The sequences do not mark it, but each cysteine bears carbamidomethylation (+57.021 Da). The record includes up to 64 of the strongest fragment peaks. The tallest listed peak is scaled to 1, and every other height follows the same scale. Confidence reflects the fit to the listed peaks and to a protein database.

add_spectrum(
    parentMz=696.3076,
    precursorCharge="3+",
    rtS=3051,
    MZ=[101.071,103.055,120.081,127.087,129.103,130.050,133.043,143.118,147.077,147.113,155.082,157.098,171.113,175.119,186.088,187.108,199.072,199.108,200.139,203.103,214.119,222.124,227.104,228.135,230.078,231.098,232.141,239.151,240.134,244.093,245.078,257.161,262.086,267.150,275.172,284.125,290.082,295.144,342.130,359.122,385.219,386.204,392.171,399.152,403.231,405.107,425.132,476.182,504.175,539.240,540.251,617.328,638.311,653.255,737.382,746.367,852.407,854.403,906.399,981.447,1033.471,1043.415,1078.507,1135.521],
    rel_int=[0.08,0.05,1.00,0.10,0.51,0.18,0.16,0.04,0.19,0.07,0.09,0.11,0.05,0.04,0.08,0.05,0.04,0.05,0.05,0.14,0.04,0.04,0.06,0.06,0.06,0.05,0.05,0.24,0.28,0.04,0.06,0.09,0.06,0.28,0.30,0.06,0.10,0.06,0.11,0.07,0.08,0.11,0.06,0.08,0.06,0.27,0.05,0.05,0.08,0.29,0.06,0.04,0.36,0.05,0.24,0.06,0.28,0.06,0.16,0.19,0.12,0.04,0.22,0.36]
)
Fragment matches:
- imm. Q, 101.071
- imm. F, 120.081
- y1-NH3+, 130.050
- imm. C(cam), 133.043
- y1+, 147.077
- y2-H2O+, 257.161
- a2+, 267.150
- y2+, 275.172
- b2+, 295.144
- internal-DNE, 359.122
- y3-H2O+, 385.219
- y3-NH3+, 386.204
- y3+, 403.231
- internal-CED, 405.107
- internal-CEDV, 504.175
- y5+, 617.328
- b5+, 653.255
- y6+, 746.367
- y7+, 906.399
Candidates, best first:
#1 FFDNETEANICEDVQKQ, 0.99
Elemental formula: C88H131N23O34S | Calculated monoisotopic mass: 2085.8949 Da | Matched intensity: 39% | Stretches of unproven order: D3-E5, T6-I10, D13-V14
Probably co-isolated: VGVGPEDVVFCGR/2 at m/z 695.85, with b2+ 157.098, y1+ 175.119, y2+ 232.141, y3+ 392.171, y4+ 539.240, y5+ 638.311, y6+ 737.382, y7+ 852.407, y8+ 981.447, y9+ 1078.507, y10+ 1135.521

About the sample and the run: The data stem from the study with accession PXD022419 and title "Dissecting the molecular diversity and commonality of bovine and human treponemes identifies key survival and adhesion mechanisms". Recorded for this sample: material: cell pellet. enzyme=trypsin. Acquisition was done on Q Exactive.